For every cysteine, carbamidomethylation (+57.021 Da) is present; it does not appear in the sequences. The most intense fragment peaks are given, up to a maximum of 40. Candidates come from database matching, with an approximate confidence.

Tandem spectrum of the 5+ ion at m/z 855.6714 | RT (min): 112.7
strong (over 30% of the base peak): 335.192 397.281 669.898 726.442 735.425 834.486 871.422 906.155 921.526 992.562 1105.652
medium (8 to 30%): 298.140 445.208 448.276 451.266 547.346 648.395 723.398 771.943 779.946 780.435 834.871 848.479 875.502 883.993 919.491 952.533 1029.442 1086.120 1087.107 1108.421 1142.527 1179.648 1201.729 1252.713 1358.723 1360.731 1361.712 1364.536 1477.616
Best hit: LLSHCLLVTLAAH[Oxidation]LPAEFTPAVHASLDKFLASVSTVLTSK
Probability: 0.25
Other candidates: LLSH[Oxidation]CLLVTLAAHLPAEFTPAVHASLDKFLASVSTVLTSK [0.05]
Too few site-determining ions to place the modification firmly.
Observed mass: 4273.321 Da
Labelled peaks, assuming the first: 298.140 int PAE | 335.192 y3 | 445.208 int PAEF | 448.276 y4 | 451.266 b4 | 547.346 y5 | 648.395 y6 | 723.398 b13++ | 735.425 y7 | 779.946 b14++ | 834.486 y8 | 848.479 y16++ | 883.993 y17++ | 906.155 y26+++ | 921.526 y9 | 952.533 y18++ | 992.562 y10 | 1105.652 y11 | 1252.713 y12 | 1358.723 y26++

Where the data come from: Organism: Homo sapiens. Recorded for this sample: material: wound fluid; clinical group: fingertip amputation wound; treatment: silicone finger cap. For digestion, trypsin was used. The data come from Q Exactive HF.